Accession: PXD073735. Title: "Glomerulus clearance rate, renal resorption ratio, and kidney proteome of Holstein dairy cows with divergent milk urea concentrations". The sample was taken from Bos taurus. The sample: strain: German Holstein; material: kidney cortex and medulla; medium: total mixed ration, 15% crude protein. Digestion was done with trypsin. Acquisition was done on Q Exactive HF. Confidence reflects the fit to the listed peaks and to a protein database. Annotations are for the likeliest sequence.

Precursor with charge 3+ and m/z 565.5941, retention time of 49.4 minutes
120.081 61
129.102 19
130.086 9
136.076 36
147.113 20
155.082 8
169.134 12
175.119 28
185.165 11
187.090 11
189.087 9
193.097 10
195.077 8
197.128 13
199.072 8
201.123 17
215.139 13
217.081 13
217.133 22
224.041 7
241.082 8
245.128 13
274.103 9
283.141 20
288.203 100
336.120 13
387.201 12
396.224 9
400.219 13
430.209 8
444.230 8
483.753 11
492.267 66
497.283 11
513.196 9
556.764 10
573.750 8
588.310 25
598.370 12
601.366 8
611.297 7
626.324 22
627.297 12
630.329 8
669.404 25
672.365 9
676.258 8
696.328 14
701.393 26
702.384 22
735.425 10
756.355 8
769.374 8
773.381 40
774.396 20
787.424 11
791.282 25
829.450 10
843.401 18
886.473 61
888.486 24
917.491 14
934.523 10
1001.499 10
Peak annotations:
- 147.113: y1
- 497.283: y4
- 626.324: y5
- 773.381: y6
- 387.201: y6^2
- 886.473: y7
- 1001.499: y8
- 611.297: y10^2
- 129.102: y1-18
- 130.086: y1-17
- 756.355: y6-17
- 241.082: b2-17
- 513.196: b5-18
- 676.258: b6-18
- 791.282: b7-18
- 274.103: int. SEG
- 336.120: int. GYD
- 120.081: imm. F
- 136.076: imm. Y
Candidate sequences:
* QESEGYDIFENHVK (0.99)
Precursor mass error: +1.2 ppm | Intensity explained: 34% | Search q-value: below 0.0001 | Organism: Bos taurus | Precursor neutral mass: 1693.760 Da | Order not shown by the fragments: Q1-E4, G5-Y6, N11-V13
Likely interfering peptide: FPGQLNADLR (2+, m/z 565.80): y1 175.119, b2 245.128, y2 288.203, b4 430.209, y5 588.310, y6 701.393, y7 829.450, b8 843.401